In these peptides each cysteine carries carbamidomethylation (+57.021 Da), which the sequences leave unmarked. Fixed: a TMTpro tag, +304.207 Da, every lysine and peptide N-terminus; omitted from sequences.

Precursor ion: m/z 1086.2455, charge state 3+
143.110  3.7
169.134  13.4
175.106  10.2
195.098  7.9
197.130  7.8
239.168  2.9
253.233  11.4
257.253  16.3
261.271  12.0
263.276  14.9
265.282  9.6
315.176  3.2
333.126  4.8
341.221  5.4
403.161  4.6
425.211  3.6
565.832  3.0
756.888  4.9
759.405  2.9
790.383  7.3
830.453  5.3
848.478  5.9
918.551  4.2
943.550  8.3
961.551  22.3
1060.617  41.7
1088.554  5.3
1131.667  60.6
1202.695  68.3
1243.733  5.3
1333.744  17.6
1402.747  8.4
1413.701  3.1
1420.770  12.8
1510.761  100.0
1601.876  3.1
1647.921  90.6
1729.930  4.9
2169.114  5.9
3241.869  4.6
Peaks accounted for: {"790.383": "y6", "1088.554": "y9", "1413.701": "y12", "1510.761": "y13", "848.478": "b5", "961.551": "b6", "1060.617": "b7", "1131.667": "b8", "1202.695": "b9", "1333.744": "b10", "1420.770": "b11", "1647.921": "b13", "830.453": "b5-H2O", "943.550": "b6-H2O", "1402.747": "b11-H2O", "1729.930": "b14-NH3", "169.134": "internal-VP-CO", "197.130": "internal-VP"}
ID: EAIETIVAAMSNLVPPVELANPENQFR [0.90]
Mods: only the fixed ones | Mass error: +0.4 ppm | Explained intensity: 77% | Backbone bonds with an ion: 12 of 26 | Observed mass: 3255.715 Da | Stretches of unproven order: E1-T5, N12-L13, P16-E18, L19-N21, P22-R27

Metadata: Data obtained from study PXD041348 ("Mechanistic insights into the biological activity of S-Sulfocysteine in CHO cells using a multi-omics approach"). Sample organism: Cricetulus griseus. Digestion: trypsin. The mass spectrometer used for acquisition was timsTOF Pro.